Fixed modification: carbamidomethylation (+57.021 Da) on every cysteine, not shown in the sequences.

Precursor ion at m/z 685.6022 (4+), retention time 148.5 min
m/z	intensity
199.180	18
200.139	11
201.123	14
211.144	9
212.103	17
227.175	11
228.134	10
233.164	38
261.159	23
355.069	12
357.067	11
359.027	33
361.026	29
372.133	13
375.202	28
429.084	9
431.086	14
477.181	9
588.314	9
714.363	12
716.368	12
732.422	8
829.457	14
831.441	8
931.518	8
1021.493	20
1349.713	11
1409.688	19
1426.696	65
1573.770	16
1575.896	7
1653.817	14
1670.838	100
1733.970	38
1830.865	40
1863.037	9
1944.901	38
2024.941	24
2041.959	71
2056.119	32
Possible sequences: {"FLNLPIPNCPFPHVNEYNELRR": "90%"}
Modifications: only the fixed ones | Theoretical neutral mass: 2738.3751 Da | Matched intensity: 55% | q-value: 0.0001 | Source protein: Sulfotransfer_1 domain-containing protein (A0A5K4FC95) | Protein positions: 153-174
Fragment matches: 1670.838 y13 | 2041.959 y16 | 1830.865 y14 | 233.164 a2 | 1944.901 y15 | 375.202 b3 | 2024.941 y16-NH3 | 261.159 b2 | 1021.493 y16^2 | 1409.688 y11-NH3 | 212.103 int. PN | 1573.770 y12 | 1653.817 y13-NH3 | 372.133 int. PNC | 200.139 int. LN-CO | 228.134 int. LN | 211.144 int. LP

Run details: Species of origin: Schistosoma mansoni. Sample details: material: male head; time: adult, 45 days after mouse infection; sex: male. enzyme=trypsin.